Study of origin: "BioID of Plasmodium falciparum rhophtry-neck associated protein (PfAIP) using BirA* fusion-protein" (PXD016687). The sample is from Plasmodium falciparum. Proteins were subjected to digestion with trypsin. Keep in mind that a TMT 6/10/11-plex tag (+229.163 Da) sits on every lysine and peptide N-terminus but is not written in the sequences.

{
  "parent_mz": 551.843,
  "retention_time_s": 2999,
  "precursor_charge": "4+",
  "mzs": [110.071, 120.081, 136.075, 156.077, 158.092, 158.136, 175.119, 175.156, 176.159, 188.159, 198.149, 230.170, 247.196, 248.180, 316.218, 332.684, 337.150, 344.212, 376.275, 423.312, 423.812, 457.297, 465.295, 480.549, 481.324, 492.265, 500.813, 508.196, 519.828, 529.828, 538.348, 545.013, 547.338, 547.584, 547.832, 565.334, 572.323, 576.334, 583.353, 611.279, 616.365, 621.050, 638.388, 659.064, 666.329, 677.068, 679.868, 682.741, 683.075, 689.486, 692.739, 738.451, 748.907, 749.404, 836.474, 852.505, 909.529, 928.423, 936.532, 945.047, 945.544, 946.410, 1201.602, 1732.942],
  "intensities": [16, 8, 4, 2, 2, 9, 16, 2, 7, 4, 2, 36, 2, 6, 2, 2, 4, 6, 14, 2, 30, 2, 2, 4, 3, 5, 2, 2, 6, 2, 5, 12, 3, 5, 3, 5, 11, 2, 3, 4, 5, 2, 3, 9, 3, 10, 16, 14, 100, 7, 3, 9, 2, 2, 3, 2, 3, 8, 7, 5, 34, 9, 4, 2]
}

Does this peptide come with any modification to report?
None to report.

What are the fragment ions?
376.275	y1 +K
423.812	y3(2+) +LK
481.324	y4(2+) +D
538.348	y5(2+) +N
638.388	y7(2+) +AE
545.013	y8(3+) +K
583.353	y9(3+) +D
621.050	y10(3+) +I
344.212	b1 +N
457.297	b2 +I
572.323	b3 +D
465.295	b4(2+) +K
500.813	b5(2+) +A
565.334	b6(2+) +E
679.868	b8(2+) +ND
529.828	y5-17(2+)
316.218	a1
547.338	precursor-18(4+)
547.584	precursor-17(4+)
230.170	cleaved tag
547.832	precursor-17(4+) 13C

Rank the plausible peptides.
  NIDKAENDLKK 0.99

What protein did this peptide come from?
Rhoptry-associated leucine zipper-like protein 1 (ralp1, A0A193PDH1), residues 538 to 548.

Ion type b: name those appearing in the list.
b1, b2, b3, b4, b5, b6 and b8.

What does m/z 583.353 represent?
The signal at m/z 583.353 corresponds to y9(3+), namely the last 9 residues (DKAENDLKK), charge 3+.